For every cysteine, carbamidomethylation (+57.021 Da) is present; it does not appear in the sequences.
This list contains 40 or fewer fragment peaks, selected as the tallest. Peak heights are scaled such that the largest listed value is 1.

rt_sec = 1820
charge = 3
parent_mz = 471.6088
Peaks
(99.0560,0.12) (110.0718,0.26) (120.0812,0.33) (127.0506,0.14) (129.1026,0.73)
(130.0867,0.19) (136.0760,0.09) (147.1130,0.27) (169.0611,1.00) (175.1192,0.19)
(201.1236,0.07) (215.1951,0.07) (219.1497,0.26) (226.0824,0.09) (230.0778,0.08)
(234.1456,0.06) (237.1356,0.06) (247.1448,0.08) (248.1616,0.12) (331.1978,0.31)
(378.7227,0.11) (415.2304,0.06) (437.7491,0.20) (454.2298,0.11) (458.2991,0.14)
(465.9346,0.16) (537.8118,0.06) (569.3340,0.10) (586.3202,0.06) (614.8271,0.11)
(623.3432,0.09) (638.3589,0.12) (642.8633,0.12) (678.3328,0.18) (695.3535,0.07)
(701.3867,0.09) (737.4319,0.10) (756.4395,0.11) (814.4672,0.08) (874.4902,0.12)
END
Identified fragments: 147.1130 = y_1 +K, 248.1616 = y_2 +T, 458.2991 = y_4 +PL, 701.3867 = y_6 +DQ, 814.4672 = y_7 +L, 642.8633 = y_11++, 129.1026 = y_1-H2O, 130.0867 = y_1-NH3, 569.3340 = y_5-NH3, 454.2298 = b_4-NH3, 465.9346 = precursor-NH3+++
Putative peptide: KDNIKLDQPLTK [firm]
Molecular formula: C62H109N17O20 | Calculated mass: 1411.8035 Da | Matched intensity: 31% | Backbone bonds with an ion: 6 of 11 | From protein: Cytochrome f (petA, D1J7B1) | Residues: 248-259 | Precursor neutral mass: 1411.805 Da

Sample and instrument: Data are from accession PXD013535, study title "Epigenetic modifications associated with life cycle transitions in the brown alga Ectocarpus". The sample derives from Ectocarpus siliculosus. Sample conditions: strain: Ec32; material: histones from isolated nuclei; extract: acid-extracted histones, SDS-PAGE gel band, protease digest. The proteins were cleaved with trypsin. The instrument was Q Exactive HF-X, and the fragmentation method was HCD.